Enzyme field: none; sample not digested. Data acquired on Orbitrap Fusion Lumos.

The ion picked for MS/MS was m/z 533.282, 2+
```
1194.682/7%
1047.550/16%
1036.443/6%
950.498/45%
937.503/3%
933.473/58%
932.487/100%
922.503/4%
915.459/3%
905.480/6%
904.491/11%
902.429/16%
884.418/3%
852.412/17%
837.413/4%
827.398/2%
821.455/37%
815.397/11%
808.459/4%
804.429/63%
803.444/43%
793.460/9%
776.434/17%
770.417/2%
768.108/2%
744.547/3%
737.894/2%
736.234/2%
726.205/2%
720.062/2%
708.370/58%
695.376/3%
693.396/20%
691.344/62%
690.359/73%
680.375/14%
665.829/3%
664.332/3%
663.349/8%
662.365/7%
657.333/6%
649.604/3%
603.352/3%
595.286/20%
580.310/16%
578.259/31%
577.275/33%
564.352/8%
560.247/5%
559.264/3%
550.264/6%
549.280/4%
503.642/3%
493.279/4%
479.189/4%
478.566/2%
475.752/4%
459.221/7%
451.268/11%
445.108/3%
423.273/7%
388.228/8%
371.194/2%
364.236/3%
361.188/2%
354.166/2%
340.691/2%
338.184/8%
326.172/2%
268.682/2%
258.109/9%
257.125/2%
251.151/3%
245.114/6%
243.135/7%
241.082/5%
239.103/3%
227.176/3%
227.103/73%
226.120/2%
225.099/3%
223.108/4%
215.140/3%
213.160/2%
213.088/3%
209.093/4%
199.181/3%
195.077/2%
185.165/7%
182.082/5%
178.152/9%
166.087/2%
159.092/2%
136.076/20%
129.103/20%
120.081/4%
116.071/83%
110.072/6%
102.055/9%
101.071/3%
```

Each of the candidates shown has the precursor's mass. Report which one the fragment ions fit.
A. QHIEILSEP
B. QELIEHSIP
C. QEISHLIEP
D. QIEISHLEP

QEISHLIEP, choice C. Series b and y, matched ions: 6 for A, 9 for B, 12 for C and 9 for D.

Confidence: 99%
Ion assignments: 116.07 -> y1 | 245.11 -> y2 | 695.38 -> y6 | 808.46 -> y7 | 937.50 -> y8 | 258.11 -> b2 | 371.19 -> b3 | 595.29 -> b5 | 708.37 -> b6 | 821.46 -> b7 | 950.50 -> b8 | 475.75 -> b8++ | 227.10 -> y2-H2O | 241.08 -> b2-NH3 | 354.17 -> b3-NH3 | 577.28 -> b5-H2O | 578.26 -> b5-NH3 | 690.36 -> b6-H2O | 691.34 -> b6-NH3 | 803.44 -> b7-H2O | 804.43 -> b7-NH3 | 932.49 -> b8-H2O | 933.47 -> b8-NH3 | 101.07 -> a1 | 680.38 -> a6 | 793.46 -> a7 | 922.50 -> a8 | 199.18 -> int LI-CO | 215.14 -> int EI-CO | 225.10 -> int SH | 227.18 -> int LI | 243.14 -> int EI | 251.15 -> int HL | 338.18 -> int ISH | 364.24 -> int HLI | 451.27 -> int ISHL | 493.28 -> int HLIE | 102.06 -> immonium E | 110.07 -> immonium H